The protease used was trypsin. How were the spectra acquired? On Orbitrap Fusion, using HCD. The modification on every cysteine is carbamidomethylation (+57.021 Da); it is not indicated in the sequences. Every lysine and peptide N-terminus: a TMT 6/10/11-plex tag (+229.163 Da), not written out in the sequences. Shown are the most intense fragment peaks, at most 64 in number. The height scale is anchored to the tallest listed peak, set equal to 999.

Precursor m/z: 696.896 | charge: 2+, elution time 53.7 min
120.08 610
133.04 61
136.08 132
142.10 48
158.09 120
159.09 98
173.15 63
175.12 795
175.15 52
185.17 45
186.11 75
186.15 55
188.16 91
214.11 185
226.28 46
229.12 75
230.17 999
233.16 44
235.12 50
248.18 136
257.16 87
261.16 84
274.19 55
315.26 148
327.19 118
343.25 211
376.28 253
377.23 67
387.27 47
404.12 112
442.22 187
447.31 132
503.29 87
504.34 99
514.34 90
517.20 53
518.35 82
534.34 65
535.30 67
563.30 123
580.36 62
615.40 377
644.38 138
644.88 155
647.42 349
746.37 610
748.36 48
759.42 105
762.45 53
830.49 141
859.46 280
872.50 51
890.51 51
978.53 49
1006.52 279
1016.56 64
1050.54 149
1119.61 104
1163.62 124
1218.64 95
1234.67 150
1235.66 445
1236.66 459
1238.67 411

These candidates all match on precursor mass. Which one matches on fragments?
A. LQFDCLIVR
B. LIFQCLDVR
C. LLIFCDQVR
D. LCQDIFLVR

The answer is D. Matched b and y ions: 7 for A, 5 for B, 5 for C and 14 for D.

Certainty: almost certain
Annotation:
immonium F 120.08
immonium C(cam) 133.04
y1-17 158.09
y1 175.12
intact tag 230.17
y2-17 257.16
y2 274.19
a1 315.26
b1 343.25
y3 387.27
CQD internal 404.12
b2 503.29
CQDI internal 517.20
y4 534.34
y5 647.42
b4 746.37
y6 762.45
b5 859.46
y7-18 872.50
y7 890.51
a6 978.53
b6 1006.52
y8 1050.54
b7 1119.61